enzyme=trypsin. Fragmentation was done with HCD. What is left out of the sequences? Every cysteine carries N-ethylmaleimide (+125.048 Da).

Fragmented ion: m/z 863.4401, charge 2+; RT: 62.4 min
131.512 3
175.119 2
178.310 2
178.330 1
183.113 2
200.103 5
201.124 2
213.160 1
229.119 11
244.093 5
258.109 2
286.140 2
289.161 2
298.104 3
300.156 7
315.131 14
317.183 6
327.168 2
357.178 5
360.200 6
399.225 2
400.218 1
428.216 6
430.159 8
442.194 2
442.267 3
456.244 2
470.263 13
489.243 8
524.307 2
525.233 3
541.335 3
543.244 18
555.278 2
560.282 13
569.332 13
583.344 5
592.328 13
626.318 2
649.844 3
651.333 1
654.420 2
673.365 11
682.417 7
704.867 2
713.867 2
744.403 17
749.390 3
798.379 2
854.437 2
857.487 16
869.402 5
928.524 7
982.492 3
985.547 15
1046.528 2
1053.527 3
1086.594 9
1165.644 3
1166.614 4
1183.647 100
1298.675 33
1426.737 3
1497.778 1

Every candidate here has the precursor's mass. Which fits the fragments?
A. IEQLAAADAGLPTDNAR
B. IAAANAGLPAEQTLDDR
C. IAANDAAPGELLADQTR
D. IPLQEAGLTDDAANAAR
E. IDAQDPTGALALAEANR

Option E: IDAQDPTGALALAEANR. Matching b and y ions: 2 for A, 1 for B, 1 for C, 1 for D and 27 for E.

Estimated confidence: 0.99
Ion assignments: y1 at 175.12, int. AQ at 200.10, a2 at 201.12, b2 at 229.12, int. QD at 244.09, y2 at 289.16, b3 at 300.16, int. DAQ at 315.13, int. PTGA at 327.17, y3 at 360.20, a4 at 400.22, b4 at 428.22, int. DAQD at 430.16, int. QDPT at 442.19, y4 at 489.24, b5-H2O at 525.23, b5 at 543.24, y5 at 560.28, y12(2+) at 592.33, y13(2+) at 649.84, y6 at 673.37, y14-H2O(2+) at 704.87, y14(2+) at 713.87, y7 at 744.40, y15(2+) at 749.39, precursor-H2O(2+) at 854.44, y8 at 857.49, b9 at 869.40, y9 at 928.52, b10 at 982.49, y10 at 985.55, b11 at 1053.53, y11 at 1086.59, y12-H2O at 1165.64, b12 at 1166.61, y12 at 1183.65, y13 at 1298.68, y14 at 1426.74, y15 at 1497.78